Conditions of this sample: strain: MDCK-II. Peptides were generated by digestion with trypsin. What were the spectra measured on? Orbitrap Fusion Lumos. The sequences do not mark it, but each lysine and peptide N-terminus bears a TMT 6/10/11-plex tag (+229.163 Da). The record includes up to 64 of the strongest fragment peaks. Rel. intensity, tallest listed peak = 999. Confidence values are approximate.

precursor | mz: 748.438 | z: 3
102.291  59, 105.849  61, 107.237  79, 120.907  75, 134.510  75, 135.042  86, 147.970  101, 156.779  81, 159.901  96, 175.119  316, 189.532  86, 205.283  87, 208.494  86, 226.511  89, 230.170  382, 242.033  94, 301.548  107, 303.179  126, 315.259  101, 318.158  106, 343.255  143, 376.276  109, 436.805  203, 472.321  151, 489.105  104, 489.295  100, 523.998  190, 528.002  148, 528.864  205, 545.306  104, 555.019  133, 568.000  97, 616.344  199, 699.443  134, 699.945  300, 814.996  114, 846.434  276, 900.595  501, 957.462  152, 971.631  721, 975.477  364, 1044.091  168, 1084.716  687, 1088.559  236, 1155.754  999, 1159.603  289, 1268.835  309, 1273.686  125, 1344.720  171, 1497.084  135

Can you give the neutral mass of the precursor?
Multiplying (m/z − 1.00728) by 3 gives a neutral mass of 2242.292 Da.

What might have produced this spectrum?
LKAEALAIETEAELQR
Assignment confidence: confident, 99%

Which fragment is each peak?
- 175.12: y1
- 230.17: whole tag
- 303.18: y2
- 315.26: a1
- 343.26: b1
- 545.31: y4
- 616.34: y5
- 699.44: b9++
- 846.43: y7
- 900.60: b4
- 957.46: y8-H2O
- 971.63: b5
- 975.48: y8
- 1084.72: b6
- 1088.56: y9
- 1155.75: b7
- 1159.60: y10
- 1268.84: b8

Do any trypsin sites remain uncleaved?
1: after K2.

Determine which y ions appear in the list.
y1, y2, y4, y5, y7, y8, y9 and y10.

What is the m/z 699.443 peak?
The ion at m/z 699.443 is b9++, corresponding to the first 9 residues (LKAEALAIE), charge 2+.